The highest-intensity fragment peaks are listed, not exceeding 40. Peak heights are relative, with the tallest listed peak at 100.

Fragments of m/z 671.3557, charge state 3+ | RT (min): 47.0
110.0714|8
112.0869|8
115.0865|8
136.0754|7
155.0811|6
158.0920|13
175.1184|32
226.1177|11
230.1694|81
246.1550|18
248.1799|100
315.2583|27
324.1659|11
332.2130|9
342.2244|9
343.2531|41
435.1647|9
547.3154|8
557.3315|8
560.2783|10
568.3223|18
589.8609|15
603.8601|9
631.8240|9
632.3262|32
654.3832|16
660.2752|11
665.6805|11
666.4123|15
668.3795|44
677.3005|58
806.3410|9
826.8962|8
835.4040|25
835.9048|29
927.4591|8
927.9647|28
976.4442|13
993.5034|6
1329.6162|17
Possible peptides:
1. [TMT6plex]-LPSRPGAQGIEPQNM[Dioxidation]R | weak
Precursor neutral mass: 2011.045 Da
Ions assigned:
- y1, 175.12
- y5, 677.30
- y6, 806.34
- y8, 976.44
- y12, 1329.62
- y15^2, 835.40
- b1, 343.25
- b4^2, 342.22
- b9^2, 547.32
- b10^2, 603.86
- b11^2, 668.38
- y1-NH3, 158.09
- y3-NH3, 435.16
- y5-NH3, 660.28
- y15-NH3^2, 826.90
- b4-NH3, 666.41
- a1, 315.26
- parent-NH3^3, 665.68
- int(PG), 155.08
- int(PQ), 226.12
- Imm-R-NH3, 112.09
- tag ion, 230.17
- y15^2 13C, 835.90

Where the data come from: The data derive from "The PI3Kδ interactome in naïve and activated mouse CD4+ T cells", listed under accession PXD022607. Species of origin: Mus musculus. Recorded for this sample: material: CD4+ T cell blasts; extract: streptavidin affinity purification; mixed: p110δ-AviTag vs control pull-down, unstimulated vs TCR-stimulated. The protease here was trypsin. Acquisition: HCD on Q Exactive Plus.